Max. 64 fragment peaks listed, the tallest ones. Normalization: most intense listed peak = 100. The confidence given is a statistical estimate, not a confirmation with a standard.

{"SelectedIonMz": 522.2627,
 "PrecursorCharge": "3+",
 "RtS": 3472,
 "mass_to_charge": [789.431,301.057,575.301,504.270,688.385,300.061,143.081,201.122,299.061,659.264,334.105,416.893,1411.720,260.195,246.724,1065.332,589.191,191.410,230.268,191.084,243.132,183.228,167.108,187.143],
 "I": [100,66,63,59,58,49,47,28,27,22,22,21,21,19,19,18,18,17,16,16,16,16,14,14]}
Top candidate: SMDLETVTLEDALK
Assignment confidence: fairly high, 90%
Formula: C66H113N15O26S
Calculated mass: 1563.7702 Da
Precursor mass error: -2.5 ppm
Share of listed intensity explained: 39%
Protein: DNA topoisomerase 1 (topA, A0R5D9)
Position in protein: 768-781
Precursor neutral mass: 1563.766 Da
Residues whose order the peaks leave open: S1-D3, L4-V7, E10-A12, L13-K14
Matched peaks: a2 = 191.08; y2 = 260.20; b3 = 334.11; y5 = 575.30; b6-H2O = 659.26; y6 = 688.39; y7 = 789.43

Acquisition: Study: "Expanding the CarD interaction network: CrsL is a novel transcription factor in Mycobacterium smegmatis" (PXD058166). Species sampled: Mycolicibacterium smegmatis. Anti-FLAG M2 resin immunoprecipitation from lysates, elution with 3x FLAG peptide, tryptic digestion; nanoLC on Acclaim PepMap100 50 cm column coupled to Orbitrap Fusion Lumos, label-free. Sample details: material: cells; genotype: ApeB-FLAG; treatment: anhydrotetracycline induction; dose: 10 ng/mL anhydrotetracycline; time: exponential phase (6 h); medium: Middlebrook 7H9 with 0.2% glycerol and 0.05% Tween 80; extract: anti-FLAG immunoprecipitation eluate. Proteins were cut into peptides with trypsin. Acquisition details: instrument Orbitrap Fusion Lumos, fragmentation HCD.